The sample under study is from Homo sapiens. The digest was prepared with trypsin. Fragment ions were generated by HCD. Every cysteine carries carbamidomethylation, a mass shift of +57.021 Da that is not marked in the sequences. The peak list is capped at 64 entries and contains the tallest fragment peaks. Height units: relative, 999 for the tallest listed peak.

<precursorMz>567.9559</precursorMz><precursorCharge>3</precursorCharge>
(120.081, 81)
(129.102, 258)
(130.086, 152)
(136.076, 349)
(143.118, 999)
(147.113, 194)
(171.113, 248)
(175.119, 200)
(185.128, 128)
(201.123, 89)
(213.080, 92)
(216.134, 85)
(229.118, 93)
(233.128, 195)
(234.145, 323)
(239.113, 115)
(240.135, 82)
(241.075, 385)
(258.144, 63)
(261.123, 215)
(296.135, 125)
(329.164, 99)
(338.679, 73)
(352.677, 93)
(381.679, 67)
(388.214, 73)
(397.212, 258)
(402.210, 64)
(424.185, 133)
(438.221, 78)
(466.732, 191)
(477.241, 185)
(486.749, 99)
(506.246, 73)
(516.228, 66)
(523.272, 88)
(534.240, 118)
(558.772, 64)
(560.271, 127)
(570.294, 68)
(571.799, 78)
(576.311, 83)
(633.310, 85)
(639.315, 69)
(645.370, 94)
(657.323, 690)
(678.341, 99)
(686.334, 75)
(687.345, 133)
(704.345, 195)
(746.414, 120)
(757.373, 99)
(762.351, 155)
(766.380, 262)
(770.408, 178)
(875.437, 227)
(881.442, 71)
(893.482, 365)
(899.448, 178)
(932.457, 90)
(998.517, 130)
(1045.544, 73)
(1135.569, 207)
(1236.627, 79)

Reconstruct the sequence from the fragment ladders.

Precursor at m/z 567.9559 and 3+, hence neutral mass 1700.846 Da.

We read the y series from the C-terminus, starting from water plus a proton (19.018):
y1 147.113: +128.095 = K
y2 234.145: +87.032 = S
y4 560.271: +326.126 = maybe Y + Y
y5 657.323: +97.052 = P
y6 770.408: +113.085 = L/I
y7 899.448: +129.040 = E
y8 998.517: +99.069 = V
y9 1135.569: +137.052 = H
y10 1236.627: +101.058 = T
Remainder from the last y ion to MH+: 465.23 = a gap of unknown composition

b series read N-terminus first; origin at a proton (1.007):
b2 171.113: +170.106 = a gap consistent with A + V, or G + L/I
b3 258.144: +87.031 = S
b? 704.345: +446.201 = a gap of unknown composition
b? 932.457: +228.112 = a gap consistent with D + L/I, or E + V, or M + P
b? 1045.544: +113.087 = L/I

Between the cleavages of b 258.144 and y 1236.627, by the precursor mass: 208.09 = a gap consistent with A + H

Combined: {170.106}S{208.09}THVELP{326.126}SK. These steps give only the mass of each gap. Each L may be isoleucine.

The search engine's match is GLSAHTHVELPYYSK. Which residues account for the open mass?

170.106 = GL (calculated 170.106)
208.09 = AH (calculated 208.096)
326.126 = YY (calculated 326.127)
The whole peptide comes to 1700.852 Da, against 1700.846 measured.

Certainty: high, 99%
Explained peaks:
mz,ion
129.102,y1-H2O
130.086,y1-NH3
136.076,imm Y
143.118,a2
147.113,y1
171.113,b2
201.123,int LS
216.134,y2-H2O
229.118,int VE
233.128,int PY-CO
234.145,y2
239.113,int HT
240.135,b3-H2O
258.144,b3
261.123,int PY
296.135,int SAH
329.164,y5++
352.677,b7++
402.210,b8++
424.185,int PYY
466.732,b9++
523.272,b10++
560.271,y4
571.799,b11++
639.315,y5-H2O
657.323,y5
678.341,y11-H2O++
686.334,b7-H2O
687.345,y11++
704.345,b7
757.373,y13-H2O++
766.380,y13++
770.408,y6
881.442,y7-H2O
899.448,y7
932.457,b9
998.517,y8
1045.544,b10
1135.569,y9
1236.627,y10